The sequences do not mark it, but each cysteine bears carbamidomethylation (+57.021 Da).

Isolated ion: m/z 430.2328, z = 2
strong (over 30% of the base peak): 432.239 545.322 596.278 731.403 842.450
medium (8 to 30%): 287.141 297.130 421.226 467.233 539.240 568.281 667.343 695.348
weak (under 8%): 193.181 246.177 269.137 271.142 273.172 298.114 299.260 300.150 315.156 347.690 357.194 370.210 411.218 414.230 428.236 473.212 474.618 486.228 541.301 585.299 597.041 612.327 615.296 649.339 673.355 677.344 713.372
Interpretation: QWLGEVK
How sure: 0.99
Modifications: none; Chemical formula: C40H62N10O11; Matched intensity: 72%; Bonds covered: 5 of 6; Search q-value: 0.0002; Measured neutral mass: 858.451 Da
What each peak is: [(246.18, "y2"), (273.17, "y5++"), (297.13, "b2-H2O"), (298.11, "b2-NH3"), (357.19, "y6-H2O++"), (414.23, "y4-H2O"), (421.23, "prec-H2O++"), (428.24, "b3"), (432.24, "y4"), (467.23, "b4-H2O"), (486.23, "WLGE internal"), (545.32, "y5"), (596.28, "b5-H2O"), (695.35, "b6-H2O"), (713.37, "b6"), (731.40, "y6")]

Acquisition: The sample was taken from Periconia digitata. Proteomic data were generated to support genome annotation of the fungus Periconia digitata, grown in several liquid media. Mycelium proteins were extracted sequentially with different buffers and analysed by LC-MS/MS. Sample conditions: strain: Y3 (CNCM I-4278); material: mycelium. Digest: trypsin. MS used: timsTOF Pro.